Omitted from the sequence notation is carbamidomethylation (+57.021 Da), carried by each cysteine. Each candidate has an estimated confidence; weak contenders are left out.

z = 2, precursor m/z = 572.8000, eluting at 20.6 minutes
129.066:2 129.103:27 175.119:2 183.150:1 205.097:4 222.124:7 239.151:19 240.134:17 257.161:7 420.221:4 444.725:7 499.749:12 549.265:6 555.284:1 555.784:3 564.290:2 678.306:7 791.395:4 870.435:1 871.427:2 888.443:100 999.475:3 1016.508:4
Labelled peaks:
m/z 175.119: y1
m/z 239.151: b2-H2O
m/z 240.134: b2-NH3
m/z 257.161: b2
m/z 420.221: y4
m/z 444.725: y8²⁺
m/z 499.749: y9-H2O²⁺
m/z 549.265: y5
m/z 564.290: prec-NH3²⁺
m/z 678.306: y6
m/z 791.395: y7
m/z 870.435: y8-H2O
m/z 888.443: y8
m/z 999.475: y9-NH3
m/z 1016.508: y9
Peptide call: KQPLEESASR
Assignment confidence: very likely, 90%
Formula: C47H81N15O18
Calculated monoisotopic mass: 1143.5884 Da
Error: -2.6 ppm
Matched intensity: 81%
Source protein: rRNA methyltransferase 3, mitochondrial (MRM3, Q9HC36)
Protein positions: 73-82
Organism: Homo sapiens
Measured neutral mass: 1143.585 Da
Order not shown by the fragments: S7-S9

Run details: The sample was taken from Homo sapiens. How were the ions fragmented? By HCD.